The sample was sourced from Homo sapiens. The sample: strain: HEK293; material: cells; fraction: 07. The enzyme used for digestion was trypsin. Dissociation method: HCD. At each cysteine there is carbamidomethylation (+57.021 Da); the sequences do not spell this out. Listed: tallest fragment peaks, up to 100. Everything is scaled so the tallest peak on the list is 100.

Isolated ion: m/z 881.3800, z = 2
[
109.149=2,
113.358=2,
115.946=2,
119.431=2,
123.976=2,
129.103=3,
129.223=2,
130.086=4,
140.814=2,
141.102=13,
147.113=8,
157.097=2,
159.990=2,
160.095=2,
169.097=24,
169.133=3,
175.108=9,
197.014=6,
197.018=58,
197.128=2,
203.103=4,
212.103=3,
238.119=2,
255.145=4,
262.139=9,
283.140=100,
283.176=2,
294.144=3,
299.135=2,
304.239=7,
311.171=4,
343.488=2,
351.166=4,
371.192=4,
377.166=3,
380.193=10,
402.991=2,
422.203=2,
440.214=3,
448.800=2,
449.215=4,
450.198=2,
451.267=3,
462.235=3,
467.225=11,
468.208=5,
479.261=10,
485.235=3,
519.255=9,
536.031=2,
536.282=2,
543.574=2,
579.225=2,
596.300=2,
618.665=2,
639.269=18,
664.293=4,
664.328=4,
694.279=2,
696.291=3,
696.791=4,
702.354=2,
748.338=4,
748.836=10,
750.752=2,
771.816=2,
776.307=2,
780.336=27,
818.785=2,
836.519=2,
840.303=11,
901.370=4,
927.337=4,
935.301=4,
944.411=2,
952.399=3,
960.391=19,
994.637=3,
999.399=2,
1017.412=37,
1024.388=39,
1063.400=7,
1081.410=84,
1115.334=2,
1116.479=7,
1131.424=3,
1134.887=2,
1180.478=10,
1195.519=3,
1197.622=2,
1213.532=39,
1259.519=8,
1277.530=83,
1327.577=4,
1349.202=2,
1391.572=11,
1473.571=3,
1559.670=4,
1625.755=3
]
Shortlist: {"TTPANPVGPSGGM[+15.9949]SDDDK": "90%"}
Theoretical neutral mass: 1760.7523 Da
Precursor error: -3.9 ppm
Cleavages seen: 12 of 17
Residues whose order the peaks leave open: P3-A4, G11-M13, S14-D15
Annotation: internal PAN 283.140 | y11 1081.410 | y13 1277.530 | y10 1024.388 | y13-CH4SO 1213.532 | y11-CH4SO 1017.412 | y16^2+ 780.336 | internal PA 169.097 | y10-CH4SO 960.391 | y13^2+ 639.269 | internal PA-CO 141.102 | y14 1391.572 | b5-H2O 467.225 | y8 840.303 | internal PANP 380.193 | y12 1180.478 | internal PANPV 479.261 | y2 262.139 | a2 175.108 | y13-H2O 1259.519 | y1 147.113 | y11-H2O 1063.400 | y12-CH4SO 1116.479 | b5-NH3 468.208 | y16 1559.670 | y14-CH4SO 1327.577 | b4 371.192 | internal NPV 311.171 | y16-CH4SO^2+ 748.338 | b2 203.103 | b7-NH3 664.328 | y1-NH3 130.086 | y9 927.337 | y14-CH4SO^2+ 664.293 | y14^2+ isotope 696.791 | b5 485.235 | internal PV-CO 169.133 | y14^2+ 696.291 | y3 377.166 | internal NP 212.103 | y1-H2O 129.103 | y5 579.225 | y8-CH4SO 776.307 | internal GPSG 299.135 | internal VG 157.097 | internal PANPVG 536.282 | y16-NH3^2+ 771.816 | internal PV 197.128